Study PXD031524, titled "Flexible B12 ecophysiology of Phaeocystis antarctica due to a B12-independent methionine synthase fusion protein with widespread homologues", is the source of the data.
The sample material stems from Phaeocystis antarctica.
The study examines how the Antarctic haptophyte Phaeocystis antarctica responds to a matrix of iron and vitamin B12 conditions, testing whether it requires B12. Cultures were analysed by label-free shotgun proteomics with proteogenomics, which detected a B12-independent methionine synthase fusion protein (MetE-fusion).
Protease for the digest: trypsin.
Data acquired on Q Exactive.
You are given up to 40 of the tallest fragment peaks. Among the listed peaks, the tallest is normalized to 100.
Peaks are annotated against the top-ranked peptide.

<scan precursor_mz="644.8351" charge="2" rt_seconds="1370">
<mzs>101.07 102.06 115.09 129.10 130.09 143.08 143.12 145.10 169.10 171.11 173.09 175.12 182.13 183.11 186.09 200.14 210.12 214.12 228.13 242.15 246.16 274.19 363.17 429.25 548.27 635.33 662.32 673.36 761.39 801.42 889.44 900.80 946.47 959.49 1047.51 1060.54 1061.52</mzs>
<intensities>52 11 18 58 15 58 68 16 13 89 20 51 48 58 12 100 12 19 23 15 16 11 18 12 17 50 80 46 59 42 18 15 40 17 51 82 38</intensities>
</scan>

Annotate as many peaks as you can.
101.07 Q immonium, 143.12 a(2), 171.11 b(2), 175.12 y(1), 242.15 b(3), 246.16 y(2), 548.27 y(5), 662.32 y(6), 761.39 y(7), 889.44 y(8), 946.47 y(9), 1047.51 y(10)

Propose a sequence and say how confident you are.
GLATGQVNTSNAR (prob. 99%)

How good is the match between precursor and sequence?
The calculated m/z comes out at 644.8338, for an error of +2.0 ppm.

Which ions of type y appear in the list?
y1, y2, y5, y6, y7, y8, y9 and y10.

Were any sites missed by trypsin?
Missed sites: 0.